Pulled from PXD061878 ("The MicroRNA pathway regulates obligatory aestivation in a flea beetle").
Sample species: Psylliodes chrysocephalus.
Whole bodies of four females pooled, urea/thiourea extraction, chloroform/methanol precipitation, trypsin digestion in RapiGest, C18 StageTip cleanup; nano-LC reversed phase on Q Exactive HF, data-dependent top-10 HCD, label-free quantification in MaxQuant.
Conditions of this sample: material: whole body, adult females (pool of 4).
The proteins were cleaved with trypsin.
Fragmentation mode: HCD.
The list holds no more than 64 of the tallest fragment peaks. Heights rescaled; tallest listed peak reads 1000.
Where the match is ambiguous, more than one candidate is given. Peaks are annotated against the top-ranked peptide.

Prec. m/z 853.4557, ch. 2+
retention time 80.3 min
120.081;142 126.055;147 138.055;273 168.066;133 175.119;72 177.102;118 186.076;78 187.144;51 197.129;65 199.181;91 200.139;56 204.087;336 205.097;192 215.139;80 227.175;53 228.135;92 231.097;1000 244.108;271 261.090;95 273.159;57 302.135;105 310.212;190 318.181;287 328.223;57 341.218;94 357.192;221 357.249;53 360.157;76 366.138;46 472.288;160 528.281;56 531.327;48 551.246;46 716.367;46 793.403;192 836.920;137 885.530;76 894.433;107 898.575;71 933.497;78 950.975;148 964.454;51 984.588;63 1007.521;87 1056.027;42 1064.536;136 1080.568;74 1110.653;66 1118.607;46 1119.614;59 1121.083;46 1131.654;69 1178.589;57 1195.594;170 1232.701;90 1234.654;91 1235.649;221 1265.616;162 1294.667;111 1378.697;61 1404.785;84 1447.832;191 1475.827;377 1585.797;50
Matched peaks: 231.097 (y2 +PD); 302.135 (y3 +A); 964.454 (y8); 1178.589 (y10 +TI); 1265.616 (y11 +S); 1378.697 (y12 +L); 215.139 (b2 +LT); 328.223 (b3 +L); 898.575 (b8); 1110.653 (b10 +PD); 1404.785 (b12 +FF); 1475.827 (b13 +A); 197.129 (b2-18); 310.212 (b3-18); 187.144 (a2); 1447.832 (a13); 360.157 (int PDF); 120.081 (imm(F))
What it could be: {"LTLLSTIRPDFFAPD": 0.90}
PTMs: none
Formula: C80H124N18O23
Monoisotopic mass: 1704.9087 Da
Mass error: -6.9 ppm
Explained intensity: 36%
Protein: acetyl-CoA C-acyltransferase (PSYICH_LOCUS14316, A0A9P0DD85)
Protein positions: 191-205
Taxon: Psylliodes chrysocephalus
Neutral mass: 1704.897 Da
Peptide ends: one end was not made by the enzyme